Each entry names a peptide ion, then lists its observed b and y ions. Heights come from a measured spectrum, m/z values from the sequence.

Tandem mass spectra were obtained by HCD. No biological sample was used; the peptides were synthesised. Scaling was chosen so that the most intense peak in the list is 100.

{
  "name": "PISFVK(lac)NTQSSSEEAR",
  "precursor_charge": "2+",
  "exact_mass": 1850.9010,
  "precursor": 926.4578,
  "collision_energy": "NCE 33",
  "mz": [175.119, 211.144, 246.156, 298.176, 375.199, 445.245, 504.241, 544.313, 591.273, 678.305, 739.362, 744.429, 765.337, 893.396, 994.444, 1108.487, 1308.603, 1407.671, 1554.739, 1641.771],
  "ab": [20, 33, 18, 38, 10, 28, 5, 15, 5, 10, 18, 6, 46, 22, 33, 80, 100, 28, 20, 46],
  "annotation": ["y1", "b2", "y2", "b3", "y3", "b4", "y4", "b5", "y5", "y6", "b13^2", "b6", "y7", "y8", "y9", "y10", "y11", "y12", "y13", "y14"]
}

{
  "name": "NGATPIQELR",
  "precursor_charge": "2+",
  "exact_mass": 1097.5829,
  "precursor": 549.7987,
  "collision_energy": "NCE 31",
  "mz": [172.072, 175.119, 243.109, 288.203, 344.156, 378.224, 417.246, 428.748, 492.777, 545.304, 554.293, 658.388, 682.352, 755.441, 856.489, 927.526, 984.547],
  "ab": [44, 76, 67, 11, 36, 22, 13, 7, 5, 15, 1, 10, 4, 100, 49, 6, 5],
  "annotation": ["b2", "y1", "b3", "y2", "b4", "y6^2", "y3", "y7^2", "y9^2", "y4", "b6", "y5", "b7", "y6", "y7", "y8", "y9"]
}

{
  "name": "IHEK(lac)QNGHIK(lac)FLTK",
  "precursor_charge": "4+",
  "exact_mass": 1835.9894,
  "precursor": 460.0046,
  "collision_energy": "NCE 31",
  "mz": [147.113, 181.126, 248.160, 251.150, 254.660, 290.658, 320.196, 339.203, 354.687, 354.718, 361.245, 380.193, 479.790, 508.300, 508.749, 565.322, 575.309, 580.309, 629.351, 665.349, 708.367, 708.429, 729.409, 738.883, 821.513, 862.460, 879.432, 958.572, 1015.594, 1016.491, 1129.575],
  "ab": [69, 3, 68, 100, 2, 21, 2, 1, 3, 2, 16, 43, 21, 95, 9, 83, 8, 34, 46, 18, 5, 38, 3, 3, 30, 1, 2, 1, 2, 1, 1],
  "annotation": ["y1", "y3^2", "y2", "b2", "y4^2", "b4^2", "y7^3", "y8^3", "b5^2", "y5^2", "y3", "b3", "y7^2", "y8^2", "b8^2", "y9^2", "y13^3", "b4", "y10^2", "b10^2", "b5", "y5", "y11^2", "b11^2", "y6", "y13^2", "b7", "y7", "y8", "b8", "b9"]
}

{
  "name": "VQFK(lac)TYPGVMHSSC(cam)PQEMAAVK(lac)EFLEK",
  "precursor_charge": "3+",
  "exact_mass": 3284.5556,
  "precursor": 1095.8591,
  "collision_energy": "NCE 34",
  "mz": [147.113, 228.134, 276.155, 375.203, 389.239, 536.308, 575.319, 665.350, 865.467, 1035.572, 1106.609, 1237.650, 1366.692, 1591.804],
  "ab": [14, 100, 14, 17, 14, 22, 9, 26, 31, 18, 14, 19, 11, 22],
  "annotation": ["y1", "b2", "y2", "b3", "y3", "y4", "b4", "y5", "y6", "y8", "y9", "y10", "y11", "y13"]
}

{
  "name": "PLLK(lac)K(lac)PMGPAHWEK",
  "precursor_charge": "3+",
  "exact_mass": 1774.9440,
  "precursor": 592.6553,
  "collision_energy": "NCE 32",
  "mz": [147.113, 211.144, 276.155, 300.150, 324.228, 335.669, 362.734, 384.195, 411.260, 412.706, 462.235, 478.226, 505.291, 524.344, 526.753, 599.294, 626.811, 670.331, 724.460, 767.383, 783.411, 824.405, 839.953, 955.445, 1052.498],
  "ab": [56, 46, 28, 10, 26, 3, 50, 37, 46, 23, 13, 5, 4, 45, 32, 34, 13, 10, 59, 36, 5, 100, 5, 16, 57],
  "annotation": ["y1", "b2", "y2", "y4^2", "b3", "y5^2", "b5^2", "y6^2", "b6^2", "y7^2", "y3", "y8^2", "b8^2", "b4", "y9^2", "y4", "y10^2", "y5", "b5", "y6", "y12^2", "y7", "y13^2", "y8", "y9"]
}

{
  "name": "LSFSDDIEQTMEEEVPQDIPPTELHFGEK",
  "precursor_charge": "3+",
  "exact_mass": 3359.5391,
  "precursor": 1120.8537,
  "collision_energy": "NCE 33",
  "mz": [147.113, 201.123, 480.245, 577.796, 617.304, 859.431, 960.479, 1057.531, 1154.584, 1267.668, 1607.806],
  "ab": [14, 16, 15, 22, 15, 8, 7, 31, 100, 8, 18],
  "annotation": ["y1", "b2", "y4", "y10^2", "y5", "y7", "y8", "y9", "y10", "y11", "y14"]
}

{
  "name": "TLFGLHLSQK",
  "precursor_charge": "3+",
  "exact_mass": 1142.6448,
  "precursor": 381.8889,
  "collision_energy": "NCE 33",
  "mz": [147.113, 181.605, 215.139, 275.171, 306.677, 362.203, 362.207, 363.219, 391.730, 391.732, 465.264, 475.287, 612.346, 725.430, 782.452, 782.456],
  "ab": [100, 21, 35, 11, 77, 79, 79, 15, 24, 24, 23, 65, 67, 16, 58, 58],
  "annotation": ["y1", "y3^2", "b2", "y2", "y5^2", "y3", "b3", "y6^2", "y7^2", "b7^2", "y8^2", "y4", "y5", "y6", "y7", "b7"]
}

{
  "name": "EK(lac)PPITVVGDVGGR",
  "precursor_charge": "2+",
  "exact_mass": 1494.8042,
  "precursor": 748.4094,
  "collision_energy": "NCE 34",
  "mz": [175.119, 232.140, 289.162, 330.166, 330.177, 388.230, 427.219, 486.777, 503.257, 535.304, 560.279, 583.830, 659.347, 758.416, 859.463, 972.547, 1069.600, 1166.653],
  "ab": [5, 1, 2, 11, 1, 20, 3, 1, 1, 10, 11, 100, 13, 8, 24, 6, 22, 61],
  "annotation": ["y1", "y2", "y3", "b2", "y7^2", "y4", "b3", "y10^2", "y5", "y11^2", "y6", "y12^2", "y7", "y8", "y9", "y10", "y11", "y12"]
}

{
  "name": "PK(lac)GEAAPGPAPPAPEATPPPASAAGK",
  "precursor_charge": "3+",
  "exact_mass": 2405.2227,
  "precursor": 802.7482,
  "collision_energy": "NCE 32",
  "mz": [138.089, 147.113, 204.134, 275.171, 298.176, 346.208, 349.695, 355.198, 362.187, 390.698, 439.224, 474.743, 484.240, 504.278, 523.269, 555.277, 626.314, 698.383, 720.362, 729.883, 780.389, 795.436, 813.928, 842.439, 896.484, 948.479, 967.521, 1193.616, 1213.621, 1264.653, 1361.706, 1458.759, 1510.754],
  "ab": [3, 39, 24, 11, 57, 2, 5, 29, 11, 8, 22, 4, 7, 3, 17, 6, 37, 13, 4, 100, 13, 19, 4, 2, 8, 45, 1, 32, 5, 1, 17, 2, 5],
  "annotation": ["y3^2", "y1", "y2", "y3", "b2", "y4", "y8^2", "b3", "b7^2", "b8^2", "b9^2", "b10^2", "b4", "y6", "b11^2", "b5", "b6", "y8", "b15^2", "y16^2", "b8", "y9", "y18^2", "y19^2", "y10", "b10", "y11", "y13", "b13", "y14", "y15", "y16", "b16"]
}

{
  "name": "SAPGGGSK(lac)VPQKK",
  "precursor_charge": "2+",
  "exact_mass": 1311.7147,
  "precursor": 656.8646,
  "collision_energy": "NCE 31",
  "mz": [147.113, 159.076, 256.129, 275.208, 313.151, 370.172, 400.255, 403.266, 427.194, 443.771, 472.282, 500.319, 500.793, 514.226, 529.304, 577.830, 599.388, 613.349, 714.342, 799.504, 813.410, 886.536, 910.463, 943.557, 1000.579, 1038.521, 1057.600, 1154.653, 1166.616],
  "ab": [5, 4, 1, 5, 1, 1, 1, 1, 1, 1, 1, 28, 3, 1, 4, 100, 3, 4, 1, 2, 2, 2, 1, 2, 5, 1, 8, 5, 1],
  "annotation": ["y1", "b2", "b3", "y2", "b4", "b5", "y6^2", "y3", "b6", "y7^2", "y8^2", "y4", "y9^2", "b7", "y10^2", "y11^2", "y5", "y12^2", "b8", "y6", "b9", "y7", "b10", "y8", "y9", "b11", "y10", "y11", "b12"]
}

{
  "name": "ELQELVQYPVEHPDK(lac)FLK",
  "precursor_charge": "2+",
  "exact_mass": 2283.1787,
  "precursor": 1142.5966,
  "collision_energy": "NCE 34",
  "mz": [147.113, 243.134, 260.197, 371.193, 407.265, 500.235, 607.381, 613.319, 641.346, 712.388, 722.408, 819.461, 840.446, 956.520, 1085.563, 1184.631, 1281.684, 1444.747, 1572.806, 1671.874, 1784.958, 1914.001],
  "ab": [10, 21, 6, 65, 6, 50, 20, 25, 5, 15, 7, 95, 6, 42, 10, 6, 100, 40, 15, 21, 4, 4],
  "annotation": ["y1", "b2", "y2", "b3", "y3", "b4", "y4", "b5", "y10^2", "b6", "y5", "y6", "b7", "y7", "y8", "y9", "y10", "y11", "y12", "y13", "y14", "y15"]
}

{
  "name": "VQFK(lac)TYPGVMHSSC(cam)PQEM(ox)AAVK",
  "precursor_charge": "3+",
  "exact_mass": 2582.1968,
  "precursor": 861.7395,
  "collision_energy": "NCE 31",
  "mz": [147.113, 159.113, 228.134, 246.181, 317.218, 375.203, 388.255, 445.226, 497.256, 535.291, 575.319, 612.310, 664.333, 676.366, 724.356, 792.392, 795.857, 824.368, 839.430, 872.894, 889.445, 993.504, 1004.950, 1024.964, 1134.000, 1242.571, 1647.729],
  "ab": [14, 1, 100, 8, 4, 22, 6, 4, 2, 5, 7, 2, 7, 3, 1, 1, 1, 3, 3, 7, 11, 1, 2, 6, 10, 1, 1],
  "annotation": ["y1", "y3^2", "b2", "y2", "y3", "b3", "y4", "y8^2", "b8^2", "y5", "b4", "b10^2", "y6", "b5", "b12^2", "y7", "y14^2", "y15^2", "b6", "y16^2", "y8", "b8", "y18^2", "b17^2", "b19^2", "y21^2", "y15"]
}